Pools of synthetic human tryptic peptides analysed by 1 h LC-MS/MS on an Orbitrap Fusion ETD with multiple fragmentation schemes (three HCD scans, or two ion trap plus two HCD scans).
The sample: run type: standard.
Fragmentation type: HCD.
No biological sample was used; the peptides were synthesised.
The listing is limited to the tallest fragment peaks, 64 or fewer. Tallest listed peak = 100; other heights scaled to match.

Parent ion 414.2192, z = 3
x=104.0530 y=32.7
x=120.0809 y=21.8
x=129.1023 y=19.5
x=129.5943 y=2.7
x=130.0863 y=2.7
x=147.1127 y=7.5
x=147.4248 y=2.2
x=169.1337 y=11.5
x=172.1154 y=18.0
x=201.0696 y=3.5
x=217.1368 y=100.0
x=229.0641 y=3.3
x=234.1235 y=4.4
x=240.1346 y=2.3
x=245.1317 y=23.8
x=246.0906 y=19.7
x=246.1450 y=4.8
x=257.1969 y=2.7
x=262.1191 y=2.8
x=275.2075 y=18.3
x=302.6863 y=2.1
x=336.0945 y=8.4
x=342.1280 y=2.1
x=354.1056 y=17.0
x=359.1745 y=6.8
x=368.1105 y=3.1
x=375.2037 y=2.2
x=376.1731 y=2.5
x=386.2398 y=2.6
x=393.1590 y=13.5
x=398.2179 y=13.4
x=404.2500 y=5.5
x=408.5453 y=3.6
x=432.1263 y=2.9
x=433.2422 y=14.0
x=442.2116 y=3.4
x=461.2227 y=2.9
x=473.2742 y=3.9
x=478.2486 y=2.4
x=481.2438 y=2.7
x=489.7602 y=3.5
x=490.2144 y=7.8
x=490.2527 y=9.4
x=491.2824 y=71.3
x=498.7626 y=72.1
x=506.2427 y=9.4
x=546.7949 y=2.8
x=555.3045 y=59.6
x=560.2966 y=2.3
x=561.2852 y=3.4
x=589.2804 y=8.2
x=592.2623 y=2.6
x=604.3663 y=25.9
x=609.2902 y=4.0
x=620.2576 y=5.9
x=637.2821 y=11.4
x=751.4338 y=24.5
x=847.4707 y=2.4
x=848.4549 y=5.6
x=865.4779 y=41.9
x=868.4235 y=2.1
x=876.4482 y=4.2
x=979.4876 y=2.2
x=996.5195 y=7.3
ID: MLMNFLSEKK
Est. probability: 0.99
Modifications: none; Formula: C55H93N13O15S2; Calculated monoisotopic mass: 1239.6356 Da; Mass error: +0.2 ppm; Bonds covered: 9 of 9; Order not fixed by the main ion series: none
Matched peaks: 104.0530 is M immonium; 120.0809 is F immonium; 129.1023 is y1-H2O+; 129.5943 is y2-NH3++; 130.0863 is y1-NH3+; 147.1127 is y1+; 217.1368 is a2+; 234.1235 is int. NF-CO; 245.1317 is b2+; 246.0906 is int. MN; 246.1450 is y4++; 257.1969 is y2-H2O+; 262.1191 is int. NF; 275.2075 is y2+; 302.6863 is y5++; 359.1745 is int. LMN; 375.2037 is int. NFL; 376.1731 is b3+; 386.2398 is y3-H2O+; 393.1590 is int. MNF; 404.2500 is y3+; 408.5453 is parent-NH3+++; 433.2422 is y7++; 473.2742 is y4-H2O+; 489.7602 is y8-H2O++; 490.2144 is b4+; 490.2527 is y8-NH3++; 491.2824 is y4+; 498.7626 is y8++; 506.2427 is int. LMNF; 546.7949 is y9-NH3++; 555.3045 is y9++; 604.3663 is y5+; 609.2902 is a5+; 620.2576 is b5-NH3+; 637.2821 is b5+; 751.4338 is y6+; 847.4707 is y7-H2O+; 848.4549 is y7-NH3+; 865.4779 is y7+; 979.4876 is y8-NH3+; 996.5195 is y8+